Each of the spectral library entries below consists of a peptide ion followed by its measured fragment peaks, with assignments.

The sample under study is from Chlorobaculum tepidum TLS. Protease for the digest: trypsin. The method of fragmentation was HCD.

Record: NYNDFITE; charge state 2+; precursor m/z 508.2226
187.144 7 IT-CO internal
197.128 8 IT-H2O internal
199.181 13
201.123 6
203.103 4
204.134 10
213.087 5
215.139 12 IT internal
221.129 5
228.134 5
230.077 14 ND internal
231.098 30 y(2)-H2O
231.110 5
233.092 10
233.164 4
235.108 7 DF-CO internal
243.133 4
246.181 6
249.108 100 y(2)
250.119 38 a(2)
261.087 6 b(2)-NH3
263.103 5 DF internal
278.114 40 b(2)
284.172 5
288.204 4
330.108 4
348.118 4
349.150 5
352.166 4
359.265 4
375.130 5 b(3)-NH3
377.146 28 NDF internal
380.160 5
392.157 5 b(3)
393.142 12 YND internal
403.125 14
473.130 5
477.177 5
489.175 4 b(4)-H2O
490.158 12 b(4)-NH3
491.191 5
495.189 9
537.756 4
540.211 4 YNDF internal
544.222 4
568.205 4
570.255 4
574.189 4
575.254 4
592.205 12
609.231 18
620.196 6
626.257 8 a(5)
636.241 4 b(5)-H2O
637.226 9 b(5)-NH3
654.254 14 b(5)
698.401 6
707.376 6
789.401 7
790.460 4
880.384 4
1002.711 4
1002.855 4
1002.978 5
Reliability: very likely

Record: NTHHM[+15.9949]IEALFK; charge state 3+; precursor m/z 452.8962
180.102 6
183.112 6
187.071 17
188.102 10 a(2)
195.087 6
197.128 23
201.123 17
216.098 8 b(2)
221.103 9
223.155 14
239.114 6
241.118 14
243.149 13
245.077 6
249.098 6
251.150 20
254.150 8
258.144 5
271.176 13
273.119 11
275.125 7
276.171 6 y(2)-H2O
288.170 33
288.203 16
294.181 36 y(2)
300.155 14
314.171 8
316.167 8
321.156 5
327.718 7
337.188 6
352.161 9
353.158 8 b(3)
359.718 9
361.674 8
362.203 11
397.210 5
407.265 6 y(3)
411.239 6
420.750 8
422.215 7
435.333 9
436.183 13
440.192 9 b(7)++
443.263 9
458.308 100
470.766 5
477.241 18
478.302 15 y(4)
490.216 7 b(4)
514.322 6
541.346 45
588.372 15
589.332 6 y(5)-H2O
605.344 50
607.345 13 y(5)
637.254 6 b(5)
654.430 22
718.428 18
769.458 9
803.466 9 y(7)-CH4SO
833.453 7
843.432 6
950.415 6 b(8)
Reliability: near certain

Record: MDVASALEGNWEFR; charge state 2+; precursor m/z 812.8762
183.113 7
183.149 22
185.128 8 AL internal
187.107 10 DV-CO internal
197.128 13
199.107 12
200.140 8
201.069 7
201.123 10
207.113 14
211.144 12
212.103 10
214.154 8
215.103 12 DV internal
215.139 14 LE-CO internal
216.097 13
219.080 15 a(2)
226.155 9
227.103 26
229.118 9
235.108 12
240.134 13 VAS-H2O internal
242.149 10
243.134 14 LE internal
244.165 66
247.074 82 b(2)
258.145 8 VAS internal
268.164 9
286.140 8 DVA internal
300.137 7
304.130 13
311.172 12
318.146 7 a(3)
322.187 28 y(2)
329.182 9 VASA internal
346.143 40 b(3)
351.203 7
353.218 8
356.147 7
387.133 10
391.235 14
405.145 8
426.199 8
451.230 9 y(3)
471.172 33
478.265 12
482.262 8
553.301 9
625.333 9
672.404 8
697.343 7
712.366 23
751.349 9 y(5)
808.372 86 y(6)
825.450 15
937.417 75 y(7)
961.534 16
1040.543 15
1050.499 72 y(8)
1121.538 65 y(9)
1208.569 100 y(10)
1261.590 9 y(11)-H2O
1279.607 60 y(11)
1378.686 8 y(12)
Reliability: near certain